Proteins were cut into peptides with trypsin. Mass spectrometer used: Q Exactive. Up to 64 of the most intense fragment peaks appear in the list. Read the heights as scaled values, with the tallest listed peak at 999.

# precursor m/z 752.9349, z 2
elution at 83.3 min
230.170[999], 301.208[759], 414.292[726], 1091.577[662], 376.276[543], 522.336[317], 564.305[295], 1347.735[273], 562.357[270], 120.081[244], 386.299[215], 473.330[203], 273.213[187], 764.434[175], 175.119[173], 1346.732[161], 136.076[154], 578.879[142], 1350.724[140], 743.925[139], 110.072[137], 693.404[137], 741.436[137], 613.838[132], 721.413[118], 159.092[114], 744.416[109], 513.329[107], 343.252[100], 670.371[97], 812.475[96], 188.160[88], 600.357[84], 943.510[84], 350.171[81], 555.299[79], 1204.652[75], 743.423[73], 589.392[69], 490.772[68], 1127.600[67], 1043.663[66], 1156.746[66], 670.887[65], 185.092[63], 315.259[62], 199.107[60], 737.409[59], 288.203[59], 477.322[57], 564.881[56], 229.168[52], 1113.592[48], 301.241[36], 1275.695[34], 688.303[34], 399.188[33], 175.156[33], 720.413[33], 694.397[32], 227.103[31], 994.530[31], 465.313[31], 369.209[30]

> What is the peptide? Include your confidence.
{"(+229.16)-ALPTEAMWK(+229.16)": "99%"}

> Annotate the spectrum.
159.092 → imm(W)
199.107 → int. PT
230.170 → tag ion
273.213 → a1+
301.208 → b1+
376.276 → y1+
386.299 → a2+
399.188 → int. PTEA
414.292 → b2+
562.357 → y2+
693.404 → y3+
741.436 → b5+
743.925 → parent-H2O++
744.416 → parent-NH3++
764.434 → y4+
812.475 → b6+
943.510 → b7+
994.530 → y6+
1091.577 → y7+
1204.652 → y8+

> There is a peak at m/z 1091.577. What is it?
mz=1091.577; ion=y7+; description=the last 7 residues (PTEAMWK), charge 1+

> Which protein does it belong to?
U3 small nucleolar RNA-associated protein 6 homolog (Utp6, Q8VCY6), residues 320 to 328.

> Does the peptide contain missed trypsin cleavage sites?
The peptide contains none.